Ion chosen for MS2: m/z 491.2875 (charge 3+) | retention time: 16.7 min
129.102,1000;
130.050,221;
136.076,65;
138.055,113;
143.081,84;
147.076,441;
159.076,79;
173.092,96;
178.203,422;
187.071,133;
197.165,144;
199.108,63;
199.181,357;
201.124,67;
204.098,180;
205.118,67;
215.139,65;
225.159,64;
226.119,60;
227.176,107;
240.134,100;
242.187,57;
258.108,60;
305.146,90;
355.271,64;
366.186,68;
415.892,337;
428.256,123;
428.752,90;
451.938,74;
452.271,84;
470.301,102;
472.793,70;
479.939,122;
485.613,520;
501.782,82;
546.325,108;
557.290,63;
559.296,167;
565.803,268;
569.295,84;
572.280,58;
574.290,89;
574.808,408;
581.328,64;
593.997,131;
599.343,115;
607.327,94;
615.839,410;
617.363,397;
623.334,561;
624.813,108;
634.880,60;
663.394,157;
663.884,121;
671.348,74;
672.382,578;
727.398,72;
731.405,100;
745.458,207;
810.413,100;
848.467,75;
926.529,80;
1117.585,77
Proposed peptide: KLIDEQKAKITGQ
Confidence in the match: 99%
Could also be: -
Elemental formula: C64H114N18O21 | Matched intensity: 50% | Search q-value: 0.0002 | From protein: Cyanobacterial aminoacyl-tRNA synthetase CAAD domain-containing protein (LOC112294764, A9SNI1) | Location: 165-177 | Taxon: Physcomitrium patens
Fragment assignments: 147.08 (y(1)), 204.10 (y(2)), 305.15 (y(3)), 546.33 (y(5)), 617.36 (y(6)), 745.46 (y(7)), 501.78 (y(9)(2+)), 1117.59 (y(10)), 559.30 (y(10)(2+)), 615.84 (y(11)(2+)), 672.38 (y(12)(2+)), 242.19 (b(2)), 355.27 (b(3)), 470.30 (b(4)), 599.34 (b(5)), 727.40 (b(6)), 926.53 (b(8)), 634.88 (b(11)(2+)), 663.39 (b(12)(2+)), 130.05 (y(1)-17), 187.07 (y(2)-17), 428.75 (y(8)-17(2+)), 607.33 (y(11)-17(2+)), 225.16 (b(2)-17), 581.33 (b(5)-18), 485.61 (precursor-17(3+)), 159.08 (internal TG), 199.18 (internal LI-28), 215.14 (internal IT), 227.18 (internal LI), 258.11 (internal EQ)

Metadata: The sample material stems from Physcomitrium patens. Recorded for this sample: material: gametophore; extract: endogenous peptides. These are peptides measured without any protease digest. The fragmentation method was HCD, and the measurements were made on Q Exactive HF.